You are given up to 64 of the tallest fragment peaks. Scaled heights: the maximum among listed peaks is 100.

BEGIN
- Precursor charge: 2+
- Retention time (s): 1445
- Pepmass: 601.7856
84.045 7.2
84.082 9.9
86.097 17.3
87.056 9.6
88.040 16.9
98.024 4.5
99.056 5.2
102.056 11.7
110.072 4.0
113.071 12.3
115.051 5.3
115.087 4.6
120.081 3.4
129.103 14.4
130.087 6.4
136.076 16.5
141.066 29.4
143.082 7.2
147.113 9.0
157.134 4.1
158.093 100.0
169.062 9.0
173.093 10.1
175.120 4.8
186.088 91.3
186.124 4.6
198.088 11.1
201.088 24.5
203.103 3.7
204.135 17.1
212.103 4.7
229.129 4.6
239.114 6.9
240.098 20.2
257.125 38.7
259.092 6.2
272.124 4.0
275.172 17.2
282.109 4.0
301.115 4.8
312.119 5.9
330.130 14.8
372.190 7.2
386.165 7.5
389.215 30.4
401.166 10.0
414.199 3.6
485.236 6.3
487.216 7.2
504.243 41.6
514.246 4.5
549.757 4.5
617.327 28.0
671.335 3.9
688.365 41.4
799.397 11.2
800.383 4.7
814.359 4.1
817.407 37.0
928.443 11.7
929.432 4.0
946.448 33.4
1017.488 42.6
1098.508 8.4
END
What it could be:
1) NAAEEAIDNAGK | firm, 99%
Modified residues: none; Calculated monoisotopic mass: 1201.5575 Da; Precursor error: -0.7 ppm; Intensity explained: 85%; Bonds covered: 10 of 11; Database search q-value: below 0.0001; From protein: Deacetylase sirtuin-type domain-containing protein (FUG_LOCUS407406, A0A2H3HLQ2); Residues: 287-298; Species: Gibberella zeae; Precursor neutral mass: 1201.557 Da
Marked peaks: 158.093: a2, 186.088: b2, 1017.488: y10, 504.243: y5, 688.365: y7, 257.125: b3, 817.407: y8, 946.448: y9, 389.215: y4, 617.327: y6, 201.088: int AE, 240.098: b3-NH3, 86.097: Imm-L/I, 275.172: y3, 204.135: y2, 88.040: Imm-D, 330.130: int AEE, 129.103: y1-H2O, 102.056: Imm-E, 928.443: y9-H2O, 799.397: y8-H2O, 173.093: int AE-CO, 401.166: int AAEE, 84.082: Imm-K-NH3, 87.056: a1, 169.062: b2-NH3, 147.113: y1, 386.165: b4, 84.045: Imm-E-H2O, 143.082: int AA, 372.190: y4-NH3, 487.216: y5-NH3, 239.114: b3-H2O, 130.087: y1-NH3, 259.092: int EE, 312.119: int AEE-H2O, 301.115: int DNA, 800.383: y8-NH3, 186.124: y2-H2O, 115.087: int AA-CO, 229.129: a3, 814.359: b8, 272.124: int AAE, 671.335: y7-NH3, 414.199: int AIDN

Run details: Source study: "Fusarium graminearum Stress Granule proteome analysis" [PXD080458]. Sample species: Fusarium graminearum. Peptides were produced with trypsin as the protease. The instrument used was Q Exactive.